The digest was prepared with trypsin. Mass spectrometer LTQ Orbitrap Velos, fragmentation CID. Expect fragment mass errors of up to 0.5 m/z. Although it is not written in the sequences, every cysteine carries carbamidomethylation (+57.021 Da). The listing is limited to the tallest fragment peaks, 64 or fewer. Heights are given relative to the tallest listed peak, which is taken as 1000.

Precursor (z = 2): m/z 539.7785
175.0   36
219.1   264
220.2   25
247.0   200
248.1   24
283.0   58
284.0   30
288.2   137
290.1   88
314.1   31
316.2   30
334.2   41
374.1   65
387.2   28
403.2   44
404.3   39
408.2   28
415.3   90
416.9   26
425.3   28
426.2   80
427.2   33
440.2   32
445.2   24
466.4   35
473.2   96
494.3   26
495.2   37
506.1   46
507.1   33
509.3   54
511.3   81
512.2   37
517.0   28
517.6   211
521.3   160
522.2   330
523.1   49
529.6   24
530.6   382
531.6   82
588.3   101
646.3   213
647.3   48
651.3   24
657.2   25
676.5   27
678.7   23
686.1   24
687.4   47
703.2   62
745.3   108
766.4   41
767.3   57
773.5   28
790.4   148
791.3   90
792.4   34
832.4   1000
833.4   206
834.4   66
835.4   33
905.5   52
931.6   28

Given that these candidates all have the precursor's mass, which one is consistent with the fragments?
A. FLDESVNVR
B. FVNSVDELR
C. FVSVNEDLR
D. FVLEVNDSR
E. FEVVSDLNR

Candidate C. Series b and y, matched ions: 5 for A, 9 for B, 13 for C, 7 for D and 6 for E.

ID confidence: 0.99
Fragment annotation: {"175.0": "y(1)", "219.1": "a(2)", "247.0": "b(2)", "288.2": "y(2)", "316.2": "b(3)-H2O", "334.2": "b(3)", "403.2": "y(3)", "530.6": "parent-H2O²⁺", "646.3": "y(5)", "647.3": "y(5) iso1", "745.3": "y(6)", "791.3": "b(7)", "792.4": "b(7) iso1", "832.4": "y(7)", "833.4": "y(7) iso1"}